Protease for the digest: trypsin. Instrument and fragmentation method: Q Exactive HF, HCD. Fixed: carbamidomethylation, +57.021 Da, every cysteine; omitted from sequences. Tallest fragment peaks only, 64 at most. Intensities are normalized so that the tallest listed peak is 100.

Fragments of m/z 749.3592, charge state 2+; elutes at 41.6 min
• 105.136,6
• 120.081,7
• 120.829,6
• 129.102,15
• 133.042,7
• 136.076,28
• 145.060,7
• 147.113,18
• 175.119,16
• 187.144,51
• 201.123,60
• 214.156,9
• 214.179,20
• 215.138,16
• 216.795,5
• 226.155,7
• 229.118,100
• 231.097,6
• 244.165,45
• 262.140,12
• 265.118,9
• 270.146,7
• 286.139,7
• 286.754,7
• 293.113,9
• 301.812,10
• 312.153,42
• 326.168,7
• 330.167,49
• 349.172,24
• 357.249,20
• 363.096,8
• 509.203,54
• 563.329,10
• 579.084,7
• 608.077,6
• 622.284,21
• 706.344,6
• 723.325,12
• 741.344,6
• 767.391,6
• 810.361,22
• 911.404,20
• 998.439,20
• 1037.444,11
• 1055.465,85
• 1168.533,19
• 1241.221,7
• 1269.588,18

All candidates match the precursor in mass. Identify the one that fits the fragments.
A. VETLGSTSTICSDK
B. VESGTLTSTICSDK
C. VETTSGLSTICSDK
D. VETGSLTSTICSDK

A
Looking at matched b and y ions, we get 14 for A, 10 for B, 11 for C and 12 for D.

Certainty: confident
Labelled peaks: 147.113: y1 +K | 262.140: y2 +D | 349.172: y3 +S | 509.203: y4 +C | 622.284: y5 +I | 723.325: y6 +T | 810.361: y7 +S | 911.404: y8 +T | 998.439: y9 +S | 1055.465: y10 +G | 1168.533: y11 +L | 1269.588: y12 +T | 229.118: b2 +VE | 330.167: b3 +T | 129.102: y1-H2O | 1037.444: y10-H2O | 312.153: b3-H2O | 201.123: a2 | 145.060: int GS | 187.144: int TL-CO | 215.138: int TL | 231.097: int ET | 363.096: int CSD | 133.042: imm C(cam)